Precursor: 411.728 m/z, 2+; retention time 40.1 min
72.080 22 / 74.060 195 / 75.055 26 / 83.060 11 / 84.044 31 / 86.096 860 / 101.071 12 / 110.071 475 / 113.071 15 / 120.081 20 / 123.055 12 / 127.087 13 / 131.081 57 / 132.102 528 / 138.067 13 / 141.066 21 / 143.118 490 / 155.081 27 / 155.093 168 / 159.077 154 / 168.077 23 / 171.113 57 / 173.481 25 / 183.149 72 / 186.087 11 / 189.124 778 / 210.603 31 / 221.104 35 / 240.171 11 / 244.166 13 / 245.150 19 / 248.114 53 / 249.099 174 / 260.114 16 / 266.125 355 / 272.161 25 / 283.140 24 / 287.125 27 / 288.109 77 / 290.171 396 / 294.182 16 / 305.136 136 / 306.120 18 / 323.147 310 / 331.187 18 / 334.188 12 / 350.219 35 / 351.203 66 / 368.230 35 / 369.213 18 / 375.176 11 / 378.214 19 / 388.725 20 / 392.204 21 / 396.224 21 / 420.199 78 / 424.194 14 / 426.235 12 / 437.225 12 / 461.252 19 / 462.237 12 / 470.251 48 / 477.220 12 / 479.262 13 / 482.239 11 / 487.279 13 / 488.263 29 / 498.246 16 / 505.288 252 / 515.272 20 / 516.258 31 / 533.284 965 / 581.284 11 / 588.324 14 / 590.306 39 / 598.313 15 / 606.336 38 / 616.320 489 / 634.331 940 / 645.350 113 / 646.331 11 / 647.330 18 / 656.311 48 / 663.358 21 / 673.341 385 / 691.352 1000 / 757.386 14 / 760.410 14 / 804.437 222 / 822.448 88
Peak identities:
132.102  y(1) +I
189.124  y(2) +G
290.171  y(3) +T
266.125  b(2) +HQ
323.147  b(3) +G
420.199  b(4) +P
210.603  b(4)²⁺
533.284  b(5) +I
634.331  b(6) +T
691.352  b(7) +G
171.113  y(2)-H2O
272.161  y(3)-H2O
248.114  b(2)-H2O
249.099  b(2)-NH3
305.136  b(3)-H2O
306.120  b(3)-NH3
515.272  b(5)-H2O
516.258  b(5)-NH3
616.320  b(6)-H2O
673.341  b(7)-H2O
392.204  a(4)
505.288  a(5)
606.336  a(6)
663.358  a(7)
822.448  precursor
127.087  GP-CO internal
131.081  TG-CO internal
141.066  TG-H2O internal
155.081  GP internal
159.077  TG internal
186.087  QG internal
283.140  QGP internal
369.213  GPIT internal
396.224  QGPI internal
74.060  Imm-T
84.044  Imm-Q-NH3
86.096  Imm-L/I
101.071  Imm-Q
110.071  Imm-H
Proposed peptide: HQGPITGI (98%)
Modifications: none; Chemical formula: C36H59N11O11; Theoretical neutral mass: 821.4396 Da; Matched intensity: 82%; Cleavages seen: 6 of 7; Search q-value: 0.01; Organism: Homo sapiens; Order not fixed by the main ion series: H1-Q2

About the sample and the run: The specimen is from Homo sapiens. Prep note: protease digestion skipped. Mass spectrometer: Orbitrap Fusion.